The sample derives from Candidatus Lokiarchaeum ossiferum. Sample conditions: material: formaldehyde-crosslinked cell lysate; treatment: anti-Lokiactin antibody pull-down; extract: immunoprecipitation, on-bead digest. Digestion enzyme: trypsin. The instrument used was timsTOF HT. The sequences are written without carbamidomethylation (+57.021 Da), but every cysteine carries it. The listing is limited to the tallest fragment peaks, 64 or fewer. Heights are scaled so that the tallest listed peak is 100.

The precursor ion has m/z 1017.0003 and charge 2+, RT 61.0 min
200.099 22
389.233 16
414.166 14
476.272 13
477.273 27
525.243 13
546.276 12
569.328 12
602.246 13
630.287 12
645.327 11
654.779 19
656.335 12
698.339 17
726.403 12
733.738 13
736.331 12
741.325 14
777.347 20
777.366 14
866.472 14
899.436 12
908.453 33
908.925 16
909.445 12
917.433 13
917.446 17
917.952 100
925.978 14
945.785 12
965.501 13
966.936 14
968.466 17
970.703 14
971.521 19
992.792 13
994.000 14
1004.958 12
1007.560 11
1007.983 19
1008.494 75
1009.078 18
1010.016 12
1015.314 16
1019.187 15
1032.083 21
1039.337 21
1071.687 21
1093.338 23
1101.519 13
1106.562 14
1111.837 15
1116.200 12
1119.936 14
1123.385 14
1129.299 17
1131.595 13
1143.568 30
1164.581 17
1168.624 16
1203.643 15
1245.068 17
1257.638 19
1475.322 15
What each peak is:
200.10: b2
389.23: y3
476.27: y4
525.24: b5-H2O
630.29: b6
777.35: b7
908.45: y15-H2O²⁺
908.93: y15-NH3²⁺
917.45: y15²⁺
1007.98: parent-H2O²⁺
1008.49: parent-NH3²⁺
1143.57: y9
Shortlist:
- AQQTNSFLEYDLFSLEK [0.90]
Modifications: none; Theoretical neutral mass: 2031.9789 Da; Matched intensity: 25%; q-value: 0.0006; Protein: Methyltransferase type 11 domain-containing protein (NEF87_004355, A0ABY6HX13); Protein positions: 72-88; Taxon: Candidatus Lokiarchaeum; Neutral mass: 2031.986 Da; Residues the ladder does not order: A1-Q2, Q3-S6, E9-F13, L15-K17